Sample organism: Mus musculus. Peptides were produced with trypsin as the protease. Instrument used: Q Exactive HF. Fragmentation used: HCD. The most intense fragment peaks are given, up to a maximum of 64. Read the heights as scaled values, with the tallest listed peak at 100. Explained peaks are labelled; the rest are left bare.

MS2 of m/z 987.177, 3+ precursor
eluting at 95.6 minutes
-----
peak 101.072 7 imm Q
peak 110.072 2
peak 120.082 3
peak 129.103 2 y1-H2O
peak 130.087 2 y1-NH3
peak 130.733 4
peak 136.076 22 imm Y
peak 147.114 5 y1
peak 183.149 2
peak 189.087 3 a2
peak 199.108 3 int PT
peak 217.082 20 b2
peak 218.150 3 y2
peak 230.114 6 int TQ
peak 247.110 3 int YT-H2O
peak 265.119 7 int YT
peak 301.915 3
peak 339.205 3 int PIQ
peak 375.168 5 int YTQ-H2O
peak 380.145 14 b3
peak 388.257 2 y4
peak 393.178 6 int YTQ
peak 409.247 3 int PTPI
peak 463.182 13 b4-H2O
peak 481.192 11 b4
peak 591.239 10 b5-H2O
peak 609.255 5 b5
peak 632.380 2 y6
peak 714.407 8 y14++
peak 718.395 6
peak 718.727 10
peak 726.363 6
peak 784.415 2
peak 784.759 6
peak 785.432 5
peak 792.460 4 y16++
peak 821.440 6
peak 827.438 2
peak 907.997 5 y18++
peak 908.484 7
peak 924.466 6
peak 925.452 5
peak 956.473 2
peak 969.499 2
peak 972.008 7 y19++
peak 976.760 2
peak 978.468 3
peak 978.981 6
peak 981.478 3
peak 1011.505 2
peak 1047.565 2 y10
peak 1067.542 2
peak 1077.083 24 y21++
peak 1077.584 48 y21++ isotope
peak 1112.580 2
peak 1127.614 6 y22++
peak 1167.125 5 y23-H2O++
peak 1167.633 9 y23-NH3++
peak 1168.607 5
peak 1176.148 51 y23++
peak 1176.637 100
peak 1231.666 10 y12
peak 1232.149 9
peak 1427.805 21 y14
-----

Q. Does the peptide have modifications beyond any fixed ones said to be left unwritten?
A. Nope.

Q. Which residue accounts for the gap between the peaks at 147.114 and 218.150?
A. Spacing 71.036 -> alanine (A), residue mass 71.037.

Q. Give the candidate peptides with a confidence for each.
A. SEYTQPTPIQCQGVPVALSGRDMIGIAK
Confidence: almost certain
Not ruled out: none in contention

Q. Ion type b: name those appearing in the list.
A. b2, b3, b4 and b5.

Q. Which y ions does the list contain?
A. y1, y2, y4, y6, y10, y12, y14, y16, y18, y19, y21, y22 and y23.

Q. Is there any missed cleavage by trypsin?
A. After R21; 1 in total.

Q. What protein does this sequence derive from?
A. ATP-dependent RNA helicase DDX42 (Ddx42, Q810A7), residues 271 to 298.